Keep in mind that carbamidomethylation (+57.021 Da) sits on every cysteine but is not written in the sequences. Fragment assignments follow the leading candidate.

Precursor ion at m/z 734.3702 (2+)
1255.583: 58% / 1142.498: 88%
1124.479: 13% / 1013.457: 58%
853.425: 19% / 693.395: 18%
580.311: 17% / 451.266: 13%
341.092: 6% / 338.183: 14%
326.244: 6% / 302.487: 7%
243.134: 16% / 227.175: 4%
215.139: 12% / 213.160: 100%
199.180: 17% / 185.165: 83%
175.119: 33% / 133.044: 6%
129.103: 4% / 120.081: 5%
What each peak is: 175.12 is y1; 338.18 is y2; 451.27 is y3; 580.31 is y4; 693.40 is y5; 853.43 is y6; 1013.46 is y7; 1142.50 is y8; 1255.58 is y9; 213.16 is b2; 326.24 is b3; 1124.48 is y8-H2O; 185.17 is a2; 199.18 is internal LI-CO; 215.14 is internal IE-CO; 227.18 is internal LI; 243.13 is internal IE; 133.04 is immonium C(cam)
Top hit: VLIECCLELYR
Assignment confidence: 0.99
Other candidates: none
Monoisotopic mass: 1466.7262 Da | Error: -0.2 ppm | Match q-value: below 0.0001 | Measured neutral mass: 1466.726 Da | Residues the ladder does not order: V1-L2

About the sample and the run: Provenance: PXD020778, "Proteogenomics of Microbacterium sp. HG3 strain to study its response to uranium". The sample is from Microbacterium sp. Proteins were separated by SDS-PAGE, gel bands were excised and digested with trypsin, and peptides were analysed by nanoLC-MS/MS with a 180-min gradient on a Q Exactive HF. Conditions of this sample: strain: HG3. Proteolytic enzyme: trypsin. The data come from Q Exactive HF.